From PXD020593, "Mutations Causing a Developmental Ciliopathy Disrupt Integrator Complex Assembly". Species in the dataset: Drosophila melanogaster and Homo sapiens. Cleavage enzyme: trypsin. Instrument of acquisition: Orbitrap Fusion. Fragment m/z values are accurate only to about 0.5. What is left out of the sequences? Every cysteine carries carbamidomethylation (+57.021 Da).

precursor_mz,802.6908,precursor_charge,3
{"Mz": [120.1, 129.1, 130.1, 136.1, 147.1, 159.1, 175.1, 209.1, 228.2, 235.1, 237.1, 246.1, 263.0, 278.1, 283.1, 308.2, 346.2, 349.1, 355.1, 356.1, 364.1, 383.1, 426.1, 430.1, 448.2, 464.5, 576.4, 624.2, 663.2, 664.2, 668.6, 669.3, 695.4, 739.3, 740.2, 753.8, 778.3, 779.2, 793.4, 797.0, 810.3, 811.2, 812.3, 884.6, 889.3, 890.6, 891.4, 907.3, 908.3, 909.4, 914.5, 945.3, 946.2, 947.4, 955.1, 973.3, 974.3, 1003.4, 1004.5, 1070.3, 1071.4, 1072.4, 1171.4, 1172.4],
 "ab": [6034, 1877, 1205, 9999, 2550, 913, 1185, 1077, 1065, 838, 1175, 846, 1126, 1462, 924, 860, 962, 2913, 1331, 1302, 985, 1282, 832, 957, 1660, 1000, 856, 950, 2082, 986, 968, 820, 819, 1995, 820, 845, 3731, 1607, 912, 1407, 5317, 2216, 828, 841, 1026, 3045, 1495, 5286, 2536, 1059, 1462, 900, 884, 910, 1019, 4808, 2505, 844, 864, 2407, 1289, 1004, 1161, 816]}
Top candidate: GLHSGTADAYFDTYEDSQVAMK (0.99)
Formula: C104H152N26O38S; Mass error: +1.0 ppm; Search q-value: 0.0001; Protein's organism: Drosophila melanogaster; Residues whose order the peaks leave open: G1-H3, S4-A7, F11-D12
Fragment ions: 147.1 = y1 | 278.1 = y2 | 349.1 = y3 | 175.1 = y3++ | 448.2 = y4 | 576.4 = y5 | 663.2 = y6 | 778.3 = y7 | 907.3 = y8 | 1070.3 = y9 | 1171.4 = y10 | 308.2 = b3 | 624.2 = b7 | 739.3 = b8 | 810.3 = b9 | 973.3 = b10 | 669.3 = b13++ | 120.1 = imm F | 136.1 = imm Y | 664.2 = y6 M+1 | 740.2 = b8 M+1 | 779.2 = y7 M+1 | 811.2 = b9 M+1 | 908.3 = y8 M+1 | 974.3 = b10 M+1 | 1071.4 = y9 M+1 | 1172.4 = y10 M+1